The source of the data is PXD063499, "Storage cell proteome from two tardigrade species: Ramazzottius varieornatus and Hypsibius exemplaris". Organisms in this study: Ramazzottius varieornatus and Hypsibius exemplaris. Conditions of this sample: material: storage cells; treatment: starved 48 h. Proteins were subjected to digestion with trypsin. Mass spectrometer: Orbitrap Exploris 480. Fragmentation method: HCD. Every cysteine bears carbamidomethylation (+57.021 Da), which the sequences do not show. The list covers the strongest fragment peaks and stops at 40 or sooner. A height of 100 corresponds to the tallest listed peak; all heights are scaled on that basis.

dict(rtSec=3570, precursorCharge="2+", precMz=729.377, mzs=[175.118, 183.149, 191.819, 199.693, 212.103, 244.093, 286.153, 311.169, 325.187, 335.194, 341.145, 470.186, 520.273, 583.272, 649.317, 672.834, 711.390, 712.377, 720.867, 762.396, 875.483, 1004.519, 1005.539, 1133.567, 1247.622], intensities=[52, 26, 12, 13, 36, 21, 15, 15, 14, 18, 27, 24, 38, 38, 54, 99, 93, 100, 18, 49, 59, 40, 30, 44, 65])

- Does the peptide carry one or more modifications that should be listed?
  No modification to report.

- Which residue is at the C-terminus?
  That is lysine (K).

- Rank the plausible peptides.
  * LPNEELIEGQSTK 99%

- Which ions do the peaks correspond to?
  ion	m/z
a2	183.149
int. PN	212.103
int. NE	244.093
b3	325.187
y3	335.194
int. PNE	341.145
int. PNEE	470.186
y5	520.273
b5	583.272
y6	649.317
y12 2+	672.834
precursor-NH3 2+	720.867
y7	762.396
y8	875.483
y9	1004.519
y10	1133.567
y11	1247.622

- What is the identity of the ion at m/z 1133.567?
  m/z 1133.567 corresponds to y10, i.e. the last 10 residues (EELIEGQSTK), charge 1+.